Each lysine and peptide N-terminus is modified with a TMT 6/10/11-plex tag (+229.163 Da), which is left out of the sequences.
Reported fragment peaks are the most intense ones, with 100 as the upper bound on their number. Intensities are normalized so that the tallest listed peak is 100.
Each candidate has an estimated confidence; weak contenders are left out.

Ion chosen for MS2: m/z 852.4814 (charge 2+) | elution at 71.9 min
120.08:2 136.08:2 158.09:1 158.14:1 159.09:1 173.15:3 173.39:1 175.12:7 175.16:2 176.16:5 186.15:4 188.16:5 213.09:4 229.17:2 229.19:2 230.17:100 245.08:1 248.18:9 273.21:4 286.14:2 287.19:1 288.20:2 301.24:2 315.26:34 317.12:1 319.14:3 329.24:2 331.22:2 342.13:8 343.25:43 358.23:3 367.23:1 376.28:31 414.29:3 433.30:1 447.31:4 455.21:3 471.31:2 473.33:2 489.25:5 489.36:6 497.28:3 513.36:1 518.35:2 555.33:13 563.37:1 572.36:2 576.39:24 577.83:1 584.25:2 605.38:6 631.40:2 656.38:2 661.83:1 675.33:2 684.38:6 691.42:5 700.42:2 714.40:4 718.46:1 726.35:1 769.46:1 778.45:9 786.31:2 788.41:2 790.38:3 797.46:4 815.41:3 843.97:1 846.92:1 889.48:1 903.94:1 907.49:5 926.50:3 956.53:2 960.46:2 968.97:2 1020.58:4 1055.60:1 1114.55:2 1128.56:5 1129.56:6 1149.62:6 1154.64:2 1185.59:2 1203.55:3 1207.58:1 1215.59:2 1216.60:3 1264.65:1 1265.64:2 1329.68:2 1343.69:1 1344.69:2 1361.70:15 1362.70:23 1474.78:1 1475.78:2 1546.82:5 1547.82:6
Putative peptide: LPDELESDSIK
ID confidence: 90%
Modifications: only the fixed ones
Elemental formula: C69[13C]8H128N14[15N]2O26
Theoretical neutral mass: 1702.9395 Da
Share of listed intensity explained: 69%
Bond coverage: 10 of 10
Protein: Nucleoporin Nup188 (Nup188, A0A0B4K859)
Residues: 908-918
Order not shown by the fragments: none
Labelled peaks:
213.09,int(PD)
230.17,tag ion
245.08,int(DE)
315.26,a1
342.13,int(PDE)
343.25,b1
376.28,y1
455.21,int(PDEL)
489.36,y2
555.33,b3
576.39,y3
584.25,int(PDELE)
656.38,a4
684.38,b4
691.42,y4
769.46,a5
778.45,y5
797.46,b5
889.48,y6-H2O
907.49,y6
926.50,b6
1020.58,y7
1128.56,b8
1129.56,b8 M+1
1149.62,y8
1215.59,b9
1264.65,y9
1265.64,y9 M+1
1343.69,y10-H2O
1361.70,y10
1362.70,y10 M+1

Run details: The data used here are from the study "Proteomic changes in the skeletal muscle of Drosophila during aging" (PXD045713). The sample under study is from Drosophila melanogaster. The sample: run type: fraction series; strain: w1118; material: thorax (skeletal muscle), male; mixed conditions: age 1 week and 8 weeks; fraction: 6. The protease here was trypsin. For these measurements the instrument was Orbitrap Fusion and fragmentation was done by HCD.